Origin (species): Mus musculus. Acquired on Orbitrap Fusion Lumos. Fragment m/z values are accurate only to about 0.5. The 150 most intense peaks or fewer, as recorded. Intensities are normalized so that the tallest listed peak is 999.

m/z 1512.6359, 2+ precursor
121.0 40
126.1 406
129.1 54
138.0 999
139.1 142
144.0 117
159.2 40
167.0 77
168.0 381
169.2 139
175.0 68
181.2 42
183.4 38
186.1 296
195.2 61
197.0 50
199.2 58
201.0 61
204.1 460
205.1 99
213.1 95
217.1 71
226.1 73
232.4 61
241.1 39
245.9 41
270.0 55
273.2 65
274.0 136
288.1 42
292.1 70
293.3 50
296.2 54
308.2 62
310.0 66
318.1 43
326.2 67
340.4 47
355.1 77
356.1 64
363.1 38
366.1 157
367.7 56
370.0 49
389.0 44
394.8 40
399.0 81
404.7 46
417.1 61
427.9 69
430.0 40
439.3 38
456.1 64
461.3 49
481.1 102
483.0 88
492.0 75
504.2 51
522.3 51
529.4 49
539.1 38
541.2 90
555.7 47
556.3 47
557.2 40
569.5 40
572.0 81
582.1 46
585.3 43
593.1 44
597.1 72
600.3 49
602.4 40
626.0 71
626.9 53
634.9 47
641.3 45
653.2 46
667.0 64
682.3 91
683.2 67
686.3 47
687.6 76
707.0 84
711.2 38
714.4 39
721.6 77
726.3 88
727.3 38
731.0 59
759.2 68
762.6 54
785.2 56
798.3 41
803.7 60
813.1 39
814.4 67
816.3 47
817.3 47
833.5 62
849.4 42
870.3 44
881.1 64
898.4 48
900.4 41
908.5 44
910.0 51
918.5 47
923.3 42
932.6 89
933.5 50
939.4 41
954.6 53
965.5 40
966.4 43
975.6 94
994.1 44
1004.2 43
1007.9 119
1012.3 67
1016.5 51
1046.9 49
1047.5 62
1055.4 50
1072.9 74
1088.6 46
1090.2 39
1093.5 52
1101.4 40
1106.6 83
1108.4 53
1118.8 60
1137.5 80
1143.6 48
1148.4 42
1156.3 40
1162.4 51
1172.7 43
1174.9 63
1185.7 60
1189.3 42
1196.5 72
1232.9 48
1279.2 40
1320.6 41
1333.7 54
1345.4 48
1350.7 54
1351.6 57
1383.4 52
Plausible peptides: no confident match